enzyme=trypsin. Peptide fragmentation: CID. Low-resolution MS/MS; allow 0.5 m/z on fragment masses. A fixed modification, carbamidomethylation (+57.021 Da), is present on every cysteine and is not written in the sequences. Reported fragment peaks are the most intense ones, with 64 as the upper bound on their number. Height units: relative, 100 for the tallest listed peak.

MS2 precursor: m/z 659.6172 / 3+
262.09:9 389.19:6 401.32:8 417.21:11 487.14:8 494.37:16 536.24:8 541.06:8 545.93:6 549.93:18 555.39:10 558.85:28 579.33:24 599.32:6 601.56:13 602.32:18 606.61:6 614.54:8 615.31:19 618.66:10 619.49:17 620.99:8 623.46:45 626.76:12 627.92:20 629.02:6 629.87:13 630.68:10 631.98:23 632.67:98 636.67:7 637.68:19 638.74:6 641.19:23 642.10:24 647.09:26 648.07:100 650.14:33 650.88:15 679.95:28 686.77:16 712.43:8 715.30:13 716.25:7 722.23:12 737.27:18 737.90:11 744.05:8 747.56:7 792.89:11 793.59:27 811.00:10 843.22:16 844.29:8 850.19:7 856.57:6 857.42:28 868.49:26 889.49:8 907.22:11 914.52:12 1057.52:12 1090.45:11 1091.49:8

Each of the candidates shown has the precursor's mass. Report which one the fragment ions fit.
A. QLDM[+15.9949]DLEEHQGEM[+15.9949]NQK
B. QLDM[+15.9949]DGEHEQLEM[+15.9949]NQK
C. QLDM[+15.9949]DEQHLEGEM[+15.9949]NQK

A (QLDM[+15.9949]DLEEHQGEM[+15.9949]NQK). Count of matched b and y ions: 13 for A, 8 for B and 10 for C.

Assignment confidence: 0.99
Ions assigned:
y3 389.19
y8++ 494.37
y4 536.24
y13+++ 541.06
b9-H2O++ 555.39
y9++ 558.85
y10++ 623.46
y11++ 679.95
b12-H2O++ 712.43
b6-NH3 715.30
b6-NH3 13C 716.25
y6 722.23
y12++ 737.27
y13++ 811.00
y7 850.19
y14++ 868.49